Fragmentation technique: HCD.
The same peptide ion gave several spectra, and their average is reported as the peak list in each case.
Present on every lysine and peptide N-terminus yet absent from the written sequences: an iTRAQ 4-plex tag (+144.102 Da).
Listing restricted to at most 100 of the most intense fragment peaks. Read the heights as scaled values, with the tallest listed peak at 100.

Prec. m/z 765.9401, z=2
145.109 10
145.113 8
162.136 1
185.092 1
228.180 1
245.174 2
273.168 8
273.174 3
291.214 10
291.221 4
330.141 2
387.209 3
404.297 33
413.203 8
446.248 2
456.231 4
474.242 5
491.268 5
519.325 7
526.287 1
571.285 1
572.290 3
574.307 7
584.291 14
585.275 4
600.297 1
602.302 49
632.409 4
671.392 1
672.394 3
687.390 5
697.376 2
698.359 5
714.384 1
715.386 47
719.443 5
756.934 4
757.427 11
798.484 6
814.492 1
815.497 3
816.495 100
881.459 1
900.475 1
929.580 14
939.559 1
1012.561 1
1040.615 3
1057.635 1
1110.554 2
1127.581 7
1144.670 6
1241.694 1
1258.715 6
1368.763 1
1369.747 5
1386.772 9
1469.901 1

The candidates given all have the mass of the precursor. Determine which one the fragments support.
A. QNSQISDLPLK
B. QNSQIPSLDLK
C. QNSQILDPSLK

QNSQIPSLDLK, candidate B. Totals of matched b and y ions: 13 for A, 17 for B and 13 for C.

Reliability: confident
Fragment ions: y6 (816.495); b4 (602.302); b5 (715.386); y2 (404.297); b4-18 (584.291); y7 (929.580); parent-17^2+ (757.427); y1 (291.214); tag ion (145.109); b1 (273.168); PSLD internal (413.203); b9 (1127.581); y3 (519.325); a4 (574.307); y10 (1258.715); y9 (1144.670); y6-18 (798.484); a5 (687.390); y5 (719.443); b3 (474.242); b5-17 (698.359); parent-18^2+ (756.934); b3-18 (456.231); b4-17 (585.275); y4 (632.409); b2 (387.209); y8-17 (1040.615); b9-17 (1110.554); a1 (245.174); a3 (446.248); NSQ internal (330.141); b5-18 (697.376); y8 (1057.635); PSLDL internal (526.287); b7-18 (881.459); y10-17 (1241.694); b8 (1012.561); PS internal (185.092)